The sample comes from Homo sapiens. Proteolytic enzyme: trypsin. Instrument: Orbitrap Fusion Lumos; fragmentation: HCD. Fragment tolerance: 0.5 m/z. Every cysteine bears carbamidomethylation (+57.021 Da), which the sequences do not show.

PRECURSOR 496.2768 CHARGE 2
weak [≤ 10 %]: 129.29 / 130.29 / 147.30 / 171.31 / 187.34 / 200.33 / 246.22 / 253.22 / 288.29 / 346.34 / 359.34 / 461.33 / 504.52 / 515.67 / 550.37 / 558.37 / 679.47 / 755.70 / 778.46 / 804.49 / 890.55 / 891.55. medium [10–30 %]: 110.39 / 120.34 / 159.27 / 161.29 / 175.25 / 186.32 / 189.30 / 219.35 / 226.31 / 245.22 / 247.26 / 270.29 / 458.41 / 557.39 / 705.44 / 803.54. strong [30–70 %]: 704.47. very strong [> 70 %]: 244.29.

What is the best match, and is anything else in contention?
TSVFVVDPK
Match probability: 0.99

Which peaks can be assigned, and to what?
244.29 (y2+); 704.47 (y6+); 270.29 (b3-H2O+); 189.30 (b2+); 557.39 (y5+); 161.29 (a2+); 705.44 (y6+ 13C); 803.54 (y7+); 120.34 (F immonium); 226.31 (y2-H2O+); 458.41 (y4+); 147.30 (y1+); 288.29 (b3+); 171.31 (b2-H2O+); 129.29 (y1-H2O+); 804.49 (y7+ 13C); 359.34 (y3+); 558.37 (y5+ 13C); 890.55 (y8+)